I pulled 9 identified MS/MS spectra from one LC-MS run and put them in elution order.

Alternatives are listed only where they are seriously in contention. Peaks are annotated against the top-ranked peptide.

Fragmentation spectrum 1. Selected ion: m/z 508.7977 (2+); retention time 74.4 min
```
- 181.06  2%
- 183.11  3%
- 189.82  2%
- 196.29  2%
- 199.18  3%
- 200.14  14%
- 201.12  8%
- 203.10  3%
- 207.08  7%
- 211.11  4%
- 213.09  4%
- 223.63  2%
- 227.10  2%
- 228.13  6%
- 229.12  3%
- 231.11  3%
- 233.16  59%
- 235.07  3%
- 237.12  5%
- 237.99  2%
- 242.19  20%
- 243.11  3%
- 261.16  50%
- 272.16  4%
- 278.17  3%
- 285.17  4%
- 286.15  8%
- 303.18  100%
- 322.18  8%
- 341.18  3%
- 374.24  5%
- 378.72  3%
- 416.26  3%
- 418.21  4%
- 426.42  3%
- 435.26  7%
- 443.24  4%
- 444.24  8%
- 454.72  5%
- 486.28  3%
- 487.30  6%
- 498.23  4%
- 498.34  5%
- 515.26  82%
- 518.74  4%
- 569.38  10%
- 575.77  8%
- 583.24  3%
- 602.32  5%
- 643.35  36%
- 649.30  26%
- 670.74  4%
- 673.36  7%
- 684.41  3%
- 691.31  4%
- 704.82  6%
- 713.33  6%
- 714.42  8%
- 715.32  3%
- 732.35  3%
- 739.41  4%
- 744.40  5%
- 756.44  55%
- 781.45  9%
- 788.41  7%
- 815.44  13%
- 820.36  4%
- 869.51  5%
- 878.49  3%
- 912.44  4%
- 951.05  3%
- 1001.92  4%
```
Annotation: y2 +QR (303.18) | y3 +D (418.21) | y4 +P (515.26) | y5 +K (643.35) | y5++ (322.18) | y6 +L (756.44) | y6++ (378.72) | y7 +L (869.51) | y7++ (435.26) | b2 +FL (261.16) | b3 +L (374.24) | b6 +KPD (714.42) | y2-H2O (285.17) | y2-NH3 (286.15) | y4-NH3 (498.23) | y6-NH3 (739.41) | a2 (233.16) | internal PD (213.09) | internal LK (242.19) | internal KPD (341.18)
Best match: FLLKPDQR
Estimated probability: 0.99
Organism: Chlorobaculum tepidum | Neutral mass: 1015.581 Da
Likely interfering peptide: SLAAADAIAGR, charge 2, m/z 508.28; its peaks: b2 (201.12) | b3 (272.16) | y4 (416.26) | y5 (487.30) | y6 (602.32) | y7 (673.36) | y8 (744.40) | y9 (815.44)

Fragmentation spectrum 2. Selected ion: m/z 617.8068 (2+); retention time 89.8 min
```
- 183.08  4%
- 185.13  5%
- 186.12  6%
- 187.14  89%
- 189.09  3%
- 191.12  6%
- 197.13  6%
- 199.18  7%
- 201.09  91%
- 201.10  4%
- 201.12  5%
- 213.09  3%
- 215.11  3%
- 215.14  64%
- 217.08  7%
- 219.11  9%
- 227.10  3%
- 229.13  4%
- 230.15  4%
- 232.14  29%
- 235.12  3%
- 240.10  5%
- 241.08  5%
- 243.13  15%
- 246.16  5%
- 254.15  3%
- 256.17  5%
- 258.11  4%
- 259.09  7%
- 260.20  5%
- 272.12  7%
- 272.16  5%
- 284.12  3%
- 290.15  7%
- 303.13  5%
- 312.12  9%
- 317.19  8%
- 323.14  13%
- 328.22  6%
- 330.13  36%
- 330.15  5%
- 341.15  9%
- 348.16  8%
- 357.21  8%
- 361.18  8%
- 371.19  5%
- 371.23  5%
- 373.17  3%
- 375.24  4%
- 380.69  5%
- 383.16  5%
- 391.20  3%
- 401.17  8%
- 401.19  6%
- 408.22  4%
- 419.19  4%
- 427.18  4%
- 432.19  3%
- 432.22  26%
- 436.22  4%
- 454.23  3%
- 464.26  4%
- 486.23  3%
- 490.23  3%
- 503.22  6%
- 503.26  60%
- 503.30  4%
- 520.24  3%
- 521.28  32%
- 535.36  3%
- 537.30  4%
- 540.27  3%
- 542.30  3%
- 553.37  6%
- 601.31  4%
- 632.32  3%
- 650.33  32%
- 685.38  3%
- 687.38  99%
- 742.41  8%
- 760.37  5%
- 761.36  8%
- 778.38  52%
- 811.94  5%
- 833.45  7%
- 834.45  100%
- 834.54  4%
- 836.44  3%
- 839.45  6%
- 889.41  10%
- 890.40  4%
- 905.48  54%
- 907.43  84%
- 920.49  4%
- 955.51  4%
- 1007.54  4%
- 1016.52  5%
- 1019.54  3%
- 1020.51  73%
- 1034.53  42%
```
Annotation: y2 +GR (232.14) | y3 +E (361.18) | y4 +A (432.22) | y5 +A (503.26) | y7 +AL (687.38) | y8 +F (834.45) | y9 +A (905.48) | y10 +E (1034.53) | b2 +AE (201.09) | b3 +E (330.13) | b4 +A (401.17) | y2-NH3 (215.11) | y5-NH3 (486.23) | y10-H2O (1016.52) | b2-H2O (183.08) | b3-H2O (312.12) | b4-H2O (383.16) | a4 (373.17) | internal AL (185.13) | internal AF-CO (191.12) | internal AF (219.11) | internal AEG-H2O (240.10) | internal EE-H2O (241.08) | internal ALA (256.17) | internal AEG (258.11) | internal EE (259.09) | internal AAE (272.12) | internal AFA (290.15) | internal EAF-H2O (330.15) | internal EAF (348.16) | internal EAFA (419.19)
Best match: AEEAFALAAEGR
Estimated probability: 0.99
Organism: Chlorobaculum tepidum | Neutral mass: 1233.599 Da
Likely interfering peptide: TLIEQEGFAAR, charge 2, m/z 617.83; its peaks: b2 (215.14) | y2 (246.16) | y3 (317.19) | b3 (328.22) | y4 (464.26) | y5 (521.28) | y6 (650.33) | y7 (778.38) | y8 (907.43) | y9 (1020.51)

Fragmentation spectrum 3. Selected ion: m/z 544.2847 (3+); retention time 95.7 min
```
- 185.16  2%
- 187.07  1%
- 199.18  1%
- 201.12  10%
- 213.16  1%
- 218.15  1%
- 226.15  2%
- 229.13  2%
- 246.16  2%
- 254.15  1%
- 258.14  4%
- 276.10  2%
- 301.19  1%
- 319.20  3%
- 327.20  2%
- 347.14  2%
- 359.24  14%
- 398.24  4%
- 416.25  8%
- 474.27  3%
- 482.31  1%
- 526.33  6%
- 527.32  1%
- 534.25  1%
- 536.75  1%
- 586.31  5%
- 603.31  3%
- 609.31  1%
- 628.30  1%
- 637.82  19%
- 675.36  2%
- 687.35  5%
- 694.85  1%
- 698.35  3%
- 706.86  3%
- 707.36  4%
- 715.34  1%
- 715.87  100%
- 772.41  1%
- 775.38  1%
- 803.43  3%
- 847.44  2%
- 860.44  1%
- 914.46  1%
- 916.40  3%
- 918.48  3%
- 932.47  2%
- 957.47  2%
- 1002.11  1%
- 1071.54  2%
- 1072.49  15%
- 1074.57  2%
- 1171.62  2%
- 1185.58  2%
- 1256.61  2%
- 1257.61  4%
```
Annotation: y2 +AR (246.16) | y3 +I (359.24) | y4 +D (474.27) | y5 +E (603.31) | y7 +SI (803.43) | y8 +E (932.47) | y10++ +ER (609.31) | y11++ +G (637.82) | y12++ +V (687.35) | y13++ +G (715.87) | y14++ +I (772.41) | b2 +SI (201.12) | b3 +G (258.14) | y2-NH3 (229.13) | y8-H2O (914.46) | y9-NH3 (1071.54) | y11-NH3 (1257.61) | y13-H2O++ (706.86) | y13-NH3++ (707.36) | internal GE (187.07) | internal IGVG (327.20)
Best match: SIGVGERESIEDIAR
Estimated probability: 0.99
Organism: Chlorobaculum tepidum | Neutral mass: 1629.832 Da
Likely interfering peptide: M(ox)QAIPGVAATHYISR, charge 3, m/z 544.28; its peaks: b2 (276.10) | b3 (347.14) | y5 (675.36) | y7 (847.44) | y8 (918.48) | y10 (1074.57) | y11 (1171.62) | b12 (1256.61)

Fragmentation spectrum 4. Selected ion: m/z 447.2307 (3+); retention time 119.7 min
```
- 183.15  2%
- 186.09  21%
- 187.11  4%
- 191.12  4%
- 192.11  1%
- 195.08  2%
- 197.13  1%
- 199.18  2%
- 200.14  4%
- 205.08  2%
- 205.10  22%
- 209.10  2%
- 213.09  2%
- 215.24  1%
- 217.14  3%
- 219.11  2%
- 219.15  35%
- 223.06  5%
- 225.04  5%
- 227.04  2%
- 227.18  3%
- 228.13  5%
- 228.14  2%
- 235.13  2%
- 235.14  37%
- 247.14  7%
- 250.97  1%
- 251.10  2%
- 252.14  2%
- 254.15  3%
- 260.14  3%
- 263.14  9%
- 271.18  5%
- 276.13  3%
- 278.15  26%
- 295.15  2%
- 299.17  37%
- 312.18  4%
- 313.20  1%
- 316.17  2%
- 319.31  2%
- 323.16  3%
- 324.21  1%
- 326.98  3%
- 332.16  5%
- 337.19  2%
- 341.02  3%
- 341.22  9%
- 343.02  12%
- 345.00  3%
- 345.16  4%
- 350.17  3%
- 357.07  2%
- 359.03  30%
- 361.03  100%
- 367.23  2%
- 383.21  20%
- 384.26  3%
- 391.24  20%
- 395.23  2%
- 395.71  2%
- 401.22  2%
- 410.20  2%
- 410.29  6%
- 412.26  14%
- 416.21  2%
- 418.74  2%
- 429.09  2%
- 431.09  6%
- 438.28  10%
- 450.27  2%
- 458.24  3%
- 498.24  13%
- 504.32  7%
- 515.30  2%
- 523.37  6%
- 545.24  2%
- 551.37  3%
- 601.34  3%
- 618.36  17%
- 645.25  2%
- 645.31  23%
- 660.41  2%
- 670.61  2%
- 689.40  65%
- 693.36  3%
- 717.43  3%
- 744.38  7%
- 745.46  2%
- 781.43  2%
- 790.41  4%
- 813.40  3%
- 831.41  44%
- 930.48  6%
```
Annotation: y2 +HR (312.18) | y3 +A (383.21) | y3++ (192.11) | y4 +D (498.24) | y5 +F (645.31) | y5++ (323.16) | y6 +V (744.38) | y7 +S (831.41) | y7++ (416.21) | y8 +V (930.48) | b2 +FV (247.14) | b3 +Y (410.20) | y2-NH3 (295.15) | y7-H2O (813.40) | a2 (219.15) | internal YVS-H2O (332.16) | internal YVS (350.17)
Best match: FVYVSVFDAHR
Estimated probability: 0.99
Organism: Chlorobaculum tepidum | Neutral mass: 1338.670 Da
Likely interfering peptide: GFANILMK, charge 2, m/z 447.25; its peaks: b2 (205.10) | b3 (276.13) | y2 (278.15) | y3 (391.24) | y4 (504.32) | y5 (618.36) | y6 (689.40)

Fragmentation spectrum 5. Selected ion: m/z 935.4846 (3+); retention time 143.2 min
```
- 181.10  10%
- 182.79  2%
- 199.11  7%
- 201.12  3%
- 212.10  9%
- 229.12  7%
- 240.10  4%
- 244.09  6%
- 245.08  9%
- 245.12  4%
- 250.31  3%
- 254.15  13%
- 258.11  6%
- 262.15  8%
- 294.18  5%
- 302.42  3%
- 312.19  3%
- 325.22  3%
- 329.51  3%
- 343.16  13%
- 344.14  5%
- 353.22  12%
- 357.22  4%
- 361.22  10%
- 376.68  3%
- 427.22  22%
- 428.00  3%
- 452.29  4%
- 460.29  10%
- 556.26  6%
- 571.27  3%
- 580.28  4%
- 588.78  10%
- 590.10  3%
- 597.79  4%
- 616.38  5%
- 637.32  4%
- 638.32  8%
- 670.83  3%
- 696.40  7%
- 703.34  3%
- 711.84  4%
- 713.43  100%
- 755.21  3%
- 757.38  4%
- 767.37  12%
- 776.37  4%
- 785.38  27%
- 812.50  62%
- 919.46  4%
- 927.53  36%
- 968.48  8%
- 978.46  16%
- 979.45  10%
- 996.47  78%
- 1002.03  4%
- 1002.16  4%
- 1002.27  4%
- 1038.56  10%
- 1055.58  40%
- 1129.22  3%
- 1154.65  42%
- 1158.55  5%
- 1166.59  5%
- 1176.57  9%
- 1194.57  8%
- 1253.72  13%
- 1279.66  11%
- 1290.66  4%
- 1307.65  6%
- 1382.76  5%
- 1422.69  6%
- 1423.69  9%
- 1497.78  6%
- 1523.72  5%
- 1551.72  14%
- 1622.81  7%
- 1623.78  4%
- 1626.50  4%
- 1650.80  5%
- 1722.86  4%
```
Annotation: y2 +SR (262.15) | y3 +V (361.22) | y4 +V (460.29) | y6 +GV (616.38) | y7 +P (713.43) | y7++ (357.22) | y8 +V (812.50) | y9 +D (927.53) | y10 +Q (1055.58) | y11 +V (1154.65) | y12 +V (1253.72) | y13 +E (1382.76) | y14 +D (1497.78) | b2 +EQ (258.11) | b6 (785.38) | b8 +PN (996.47) | b10 +PT (1194.57) | b10++ (597.79) | b11 +L (1307.65) | b12 +D (1422.69) | b12++ (711.84) | b13 +E (1551.72) | b13++ (776.37) | b14 +V (1650.80) | y2-NH3 (245.12) | y7-NH3 (696.40) | y10-NH3 (1038.56) | y19-NH3++ (1002.03) | b2-H2O (240.10) | b6-H2O (767.37) | b8-H2O (978.46) | b8-NH3 (979.45) | b10-H2O (1176.57) | b10-H2O++ (588.78) | b12-NH3++ (703.34) | a8 (968.48) | a10 (1166.59) | a11 (1279.66) | a14 (1622.81) | internal PT-H2O (181.10) | internal PT (199.11) | internal LD-CO (201.12) | internal PN (212.10) | internal LD (229.12) | internal QD (244.09) | internal DE (245.08) | internal VPG (254.15) | internal PTL-H2O (294.18) | internal PTL (312.19) | internal VQD (343.16) | internal DEV (344.14) | internal VPGV (353.22) | internal PTLD (427.22) | internal PGVVV (452.29) | internal PTLDE (556.26) | internal PNPTLD (638.32) | b12 M+1 (1423.69)
Best match: EQIREEPNPTLDEVVQDVPGVVVSR
Estimated probability: 0.99
Organism: Chlorobaculum tepidum | Neutral mass: 2803.432 Da

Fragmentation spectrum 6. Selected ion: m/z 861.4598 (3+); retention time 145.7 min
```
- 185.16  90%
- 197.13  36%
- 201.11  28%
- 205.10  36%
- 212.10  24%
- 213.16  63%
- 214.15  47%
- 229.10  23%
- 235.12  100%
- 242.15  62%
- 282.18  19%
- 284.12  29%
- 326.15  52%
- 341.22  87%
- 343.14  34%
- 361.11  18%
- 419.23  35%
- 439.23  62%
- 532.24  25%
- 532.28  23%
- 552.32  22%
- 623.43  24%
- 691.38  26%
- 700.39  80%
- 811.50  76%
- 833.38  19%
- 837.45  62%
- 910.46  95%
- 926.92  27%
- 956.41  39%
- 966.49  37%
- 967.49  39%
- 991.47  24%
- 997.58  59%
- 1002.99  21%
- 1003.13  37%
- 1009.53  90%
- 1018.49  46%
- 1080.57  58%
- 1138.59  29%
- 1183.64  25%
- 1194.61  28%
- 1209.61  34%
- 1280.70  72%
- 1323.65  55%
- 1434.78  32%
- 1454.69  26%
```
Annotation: y7 (811.50) | y8 +W (997.58) | y10 +AD (1183.64) | y11 +P (1280.70) | b2 +VL (213.16) | b3 +Q (341.22) | y13-CH4SO (1434.78) | a2 (185.16) | internal PAD (284.12) | internal PNN (326.15) | internal PNNL (439.23) | internal PNNLL (552.32)
Best match: VLQISDSNKVAM(ox)PADWPNNLLIK
Estimated probability: 0.90
Organism: Chlorobaculum tepidum | Neutral mass: 2581.358 Da

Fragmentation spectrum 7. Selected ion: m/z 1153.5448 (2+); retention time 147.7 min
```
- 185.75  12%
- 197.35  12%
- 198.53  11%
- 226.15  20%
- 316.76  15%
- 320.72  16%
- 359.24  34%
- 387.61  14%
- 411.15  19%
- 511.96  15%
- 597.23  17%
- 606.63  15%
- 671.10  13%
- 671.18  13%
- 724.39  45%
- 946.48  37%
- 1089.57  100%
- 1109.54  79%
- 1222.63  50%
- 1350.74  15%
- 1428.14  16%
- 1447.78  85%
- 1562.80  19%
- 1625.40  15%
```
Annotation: y3 +IAR (359.24) | y8 (946.48) | y9 +Y (1109.54) | y10 +L (1222.63) | y11 +K (1350.74) | y12 +P (1447.78) | y12++ (724.39) | y13 +D (1562.80) | b4-H2O (411.15) | b5-H2O (597.23) | internal PK (226.15)
Best match: (pyro)-QETSWEDPKLYTEELDIAR
Estimated probability: 0.90
Organism: Chlorobaculum tepidum | Neutral mass: 2305.075 Da

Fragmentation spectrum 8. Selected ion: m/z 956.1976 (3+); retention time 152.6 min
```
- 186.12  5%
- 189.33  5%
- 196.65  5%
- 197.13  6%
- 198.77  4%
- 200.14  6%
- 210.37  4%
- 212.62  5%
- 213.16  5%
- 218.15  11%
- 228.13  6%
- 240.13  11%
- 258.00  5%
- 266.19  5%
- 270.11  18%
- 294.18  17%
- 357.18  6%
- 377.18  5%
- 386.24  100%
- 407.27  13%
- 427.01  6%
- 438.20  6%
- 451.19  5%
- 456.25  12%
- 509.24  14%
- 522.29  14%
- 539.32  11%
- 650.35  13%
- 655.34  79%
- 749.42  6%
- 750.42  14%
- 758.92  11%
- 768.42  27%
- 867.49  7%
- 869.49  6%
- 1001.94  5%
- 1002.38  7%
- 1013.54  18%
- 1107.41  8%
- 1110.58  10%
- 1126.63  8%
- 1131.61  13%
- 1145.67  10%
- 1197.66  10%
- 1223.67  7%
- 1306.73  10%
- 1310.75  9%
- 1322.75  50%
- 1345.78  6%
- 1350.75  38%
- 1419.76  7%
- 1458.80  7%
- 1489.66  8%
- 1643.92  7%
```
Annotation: y2 +AK (218.15) | y4 +PA (386.24) | y7 +PGD (655.34) | y8 +L (768.42) | y9 +V (867.49) | y11 +DQ (1110.58) | y12 +I (1223.67) | y15++ +PPV (758.92) | b2 +IN (228.13) | b13 (1350.75) | b16 +PPV (1643.92) | y8-H2O (750.42) | a2 (200.14) | a13 (1322.75) | internal VP (197.13) | internal VI (213.16) | internal PAA (240.13) | internal PGD (270.11) | internal VPP (294.18) | internal IDQ (357.18) | internal PPVI (407.27) | internal PGDPA (438.20) | internal VIDQ (456.25) | internal PGDPAA (509.24) | internal PPVID (522.29) | internal PPVIDQ (650.35)
Best match: INGNQSIGIRPTVPPVIDQVLPGDPAAK
Estimated probability: 0.90
Organism: Chlorobaculum tepidum | Neutral mass: 2865.571 Da

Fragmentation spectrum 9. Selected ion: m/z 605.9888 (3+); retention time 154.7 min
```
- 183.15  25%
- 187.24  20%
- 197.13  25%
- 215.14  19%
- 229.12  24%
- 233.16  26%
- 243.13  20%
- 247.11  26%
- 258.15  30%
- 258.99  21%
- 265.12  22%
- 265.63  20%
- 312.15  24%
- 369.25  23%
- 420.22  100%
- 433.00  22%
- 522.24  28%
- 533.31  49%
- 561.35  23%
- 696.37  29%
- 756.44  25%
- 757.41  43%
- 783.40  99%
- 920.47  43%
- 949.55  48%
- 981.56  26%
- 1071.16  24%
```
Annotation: y4 (420.22) | y5 +L (533.31) | y6 +Y (696.37) | y7 +S (783.40) | b7 (757.41) | b8 +Y (920.47) | internal ID (229.12)
Best match: KIDTALDYLSYLGTSR
Estimated probability: 0.90
Organism: Chlorobaculum tepidum | Neutral mass: 1814.945 Da

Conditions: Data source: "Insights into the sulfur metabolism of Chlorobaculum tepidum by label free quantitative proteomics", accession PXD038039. The biological material was derived from Chlorobaculum tepidum TLS. Conditions of this sample: material: whole cell lysate; time: 40 hours post incubation. The protease used was trypsin. For these spectra the fragmentation method was HCD.